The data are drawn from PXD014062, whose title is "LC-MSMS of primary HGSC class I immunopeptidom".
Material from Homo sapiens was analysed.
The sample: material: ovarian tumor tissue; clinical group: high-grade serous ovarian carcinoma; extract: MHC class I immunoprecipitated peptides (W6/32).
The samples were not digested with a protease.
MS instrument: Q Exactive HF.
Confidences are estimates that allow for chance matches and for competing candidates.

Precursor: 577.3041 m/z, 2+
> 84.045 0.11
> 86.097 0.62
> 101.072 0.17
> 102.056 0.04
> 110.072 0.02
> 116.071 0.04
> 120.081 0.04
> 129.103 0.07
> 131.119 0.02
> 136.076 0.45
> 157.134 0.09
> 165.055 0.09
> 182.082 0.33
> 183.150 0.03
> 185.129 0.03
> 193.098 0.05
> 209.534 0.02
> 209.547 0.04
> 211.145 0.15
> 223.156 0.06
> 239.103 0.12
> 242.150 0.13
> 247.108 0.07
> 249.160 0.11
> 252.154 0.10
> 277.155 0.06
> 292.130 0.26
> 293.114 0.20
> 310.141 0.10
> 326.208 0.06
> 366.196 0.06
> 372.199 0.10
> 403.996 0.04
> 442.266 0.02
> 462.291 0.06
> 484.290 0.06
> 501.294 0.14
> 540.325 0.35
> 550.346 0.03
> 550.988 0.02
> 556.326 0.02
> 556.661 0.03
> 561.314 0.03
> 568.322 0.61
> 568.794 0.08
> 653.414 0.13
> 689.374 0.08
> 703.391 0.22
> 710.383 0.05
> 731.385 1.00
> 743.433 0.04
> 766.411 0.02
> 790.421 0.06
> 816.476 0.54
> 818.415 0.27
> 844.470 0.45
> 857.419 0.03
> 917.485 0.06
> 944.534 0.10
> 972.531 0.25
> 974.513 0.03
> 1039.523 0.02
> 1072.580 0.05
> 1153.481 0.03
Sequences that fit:
  RSQPVYIQY (very high, 99%)
Formula: C53H80N14O15
Error: +0.8 ppm
Intensity explained: 72%
Bonds covered: 5 of 8
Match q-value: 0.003
Protein's organism: Homo sapiens
Precursor neutral mass: 1152.594 Da
Order not shown by the fragments: R1-Q3, P4-V5
Matched peaks:
> 84.045 0.11 <imm(Q-NH3)>
> 86.097 0.62 <imm(L/I)>
> 101.072 0.17 <imm(Q)>
> 102.056 0.04 <n/a>
> 110.072 0.02 <n/a>
> 116.071 0.04 <n/a>
> 120.081 0.04 <n/a>
> 129.103 0.07 <n/a>
> 131.119 0.02 <n/a>
> 136.076 0.45 <imm(Y)>
> 157.134 0.09 <n/a>
> 165.055 0.09 <n/a>
> 182.082 0.33 <y1+>
> 183.150 0.03 <n/a>
> 185.129 0.03 <n/a>
> 193.098 0.05 <n/a>
> 209.534 0.02 <n/a>
> 209.547 0.04 <n/a>
> 211.145 0.15 <n/a>
> 223.156 0.06 <n/a>
> 239.103 0.12 <n/a>
> 242.150 0.13 <int(IQ)>
> 247.108 0.07 <n/a>
> 249.160 0.11 <int(YI-CO)>
> 252.154 0.10 <n/a>
> 277.155 0.06 <int(YI)>
> 292.130 0.26 <y2-H2O+>
> 293.114 0.20 <y2-NH3+>
> 310.141 0.10 <y2+>
> 326.208 0.06 <n/a>
> 366.196 0.06 <b6++>
> 372.199 0.10 <b3+>
> 403.996 0.04 <n/a>
> 442.266 0.02 <n/a>
> 462.291 0.06 <n/a>
> 484.290 0.06 <n/a>
> 501.294 0.14 <n/a>
> 540.325 0.35 <a5+>
> 550.346 0.03 <n/a>
> 550.988 0.02 <n/a>
> 556.326 0.02 <n/a>
> 556.661 0.03 <n/a>
> 561.314 0.03 <n/a>
> 568.322 0.61 <b5+>
> 568.794 0.08 <parent-NH3++>
> 653.414 0.13 <n/a>
> 689.374 0.08 <n/a>
> 703.391 0.22 <a6+>
> 710.383 0.05 <n/a>
> 731.385 1.00 <b6+>
> 743.433 0.04 <n/a>
> 766.411 0.02 <n/a>
> 790.421 0.06 <n/a>
> 816.476 0.54 <a7+>
> 818.415 0.27 <n/a>
> 844.470 0.45 <b7+>
> 857.419 0.03 <n/a>
> 917.485 0.06 <n/a>
> 944.534 0.10 <a8+>
> 972.531 0.25 <b8+>
> 974.513 0.03 <n/a>
> 1039.523 0.02 <n/a>
> 1072.580 0.05 <n/a>
> 1153.481 0.03 <n/a>